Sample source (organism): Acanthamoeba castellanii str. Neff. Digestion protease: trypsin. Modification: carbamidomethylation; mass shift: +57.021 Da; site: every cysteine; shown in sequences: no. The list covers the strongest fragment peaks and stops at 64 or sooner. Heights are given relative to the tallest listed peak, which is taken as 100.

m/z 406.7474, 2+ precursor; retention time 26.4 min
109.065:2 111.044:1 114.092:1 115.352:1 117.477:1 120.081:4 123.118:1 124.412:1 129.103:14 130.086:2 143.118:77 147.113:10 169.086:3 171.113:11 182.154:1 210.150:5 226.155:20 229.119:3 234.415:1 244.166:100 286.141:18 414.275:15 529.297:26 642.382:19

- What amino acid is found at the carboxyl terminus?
  Lysine, written K.

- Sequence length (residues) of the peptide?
  It contains 8 residues.

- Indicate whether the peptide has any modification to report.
  Modifications to report: none.

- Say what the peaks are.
  129.10 (y1-H2O+); 130.09 (y1-NH3+); 143.12 (a2+); 147.11 (y1+); 171.11 (b2+); 226.16 (y2-H2O+); 229.12 (internal ID); 244.17 (y2+); 286.14 (internal IDG); 414.28 (y4+); 529.30 (y5+); 642.38 (y6+)

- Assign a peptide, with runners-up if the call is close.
  1) GIIDGLPK (almost certain)

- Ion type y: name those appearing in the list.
  y1, y2, y4, y5 and y6.

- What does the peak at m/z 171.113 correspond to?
  The peak at m/z 171.113 belongs to b2+, i.e. the first 2 residues (GI), charge 1+.

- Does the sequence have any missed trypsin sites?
  No site was missed.

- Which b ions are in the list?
  b2.